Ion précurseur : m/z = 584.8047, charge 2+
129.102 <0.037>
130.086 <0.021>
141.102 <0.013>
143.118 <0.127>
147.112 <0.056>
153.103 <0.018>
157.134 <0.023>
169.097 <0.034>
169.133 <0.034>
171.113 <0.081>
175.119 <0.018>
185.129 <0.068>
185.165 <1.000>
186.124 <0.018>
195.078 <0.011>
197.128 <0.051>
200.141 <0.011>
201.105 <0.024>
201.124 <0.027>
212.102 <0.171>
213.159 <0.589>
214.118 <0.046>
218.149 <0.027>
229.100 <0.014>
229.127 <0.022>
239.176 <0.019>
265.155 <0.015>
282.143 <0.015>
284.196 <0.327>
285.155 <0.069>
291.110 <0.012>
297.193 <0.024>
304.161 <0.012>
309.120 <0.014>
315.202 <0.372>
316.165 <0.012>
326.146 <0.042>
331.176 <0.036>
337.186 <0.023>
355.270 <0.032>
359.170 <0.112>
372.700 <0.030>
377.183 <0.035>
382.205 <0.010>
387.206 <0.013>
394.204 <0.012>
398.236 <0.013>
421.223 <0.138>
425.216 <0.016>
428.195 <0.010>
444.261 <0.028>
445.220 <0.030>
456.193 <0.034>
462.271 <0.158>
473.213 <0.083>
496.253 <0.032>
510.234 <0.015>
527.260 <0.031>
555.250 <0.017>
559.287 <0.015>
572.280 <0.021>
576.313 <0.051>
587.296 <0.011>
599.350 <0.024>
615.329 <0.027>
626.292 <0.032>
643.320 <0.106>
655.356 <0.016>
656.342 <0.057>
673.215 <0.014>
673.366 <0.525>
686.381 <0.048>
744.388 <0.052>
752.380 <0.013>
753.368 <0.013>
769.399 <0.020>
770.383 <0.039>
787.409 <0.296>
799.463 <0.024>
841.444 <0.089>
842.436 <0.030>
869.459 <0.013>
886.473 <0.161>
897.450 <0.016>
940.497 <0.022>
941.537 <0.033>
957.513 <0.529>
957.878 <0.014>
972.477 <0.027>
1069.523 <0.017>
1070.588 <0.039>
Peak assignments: 169.133 a2 | 175.119 y1 | 197.128 b2 | 304.161 y2 | 372.700 y6++ | 421.223 y7++ | 425.216 b4 | 744.388 y6 | 841.444 y7 | 972.477 y8 | 1069.523 y9
Suggested sequence: VPMPPLTEER [90%]
PTMs: none; Theoretical neutral mass: 1167.5958 Da; Precursor error: -0.8 ppm; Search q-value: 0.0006; Protein's organism: Cupriavidus metallidurans; Measured neutral mass: 1167.595 Da; Order not fixed by the main ion series: P5-E8

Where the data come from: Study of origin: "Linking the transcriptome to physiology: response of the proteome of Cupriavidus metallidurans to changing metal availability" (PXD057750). organism=Cupriavidus metallidurans CH34. The sample: medium: Tris-buffered mineral salt medium with sodium gluconate. The proteins were cleaved with trypsin. How were the spectra acquired? On Orbitrap Exploris 480, using HCD.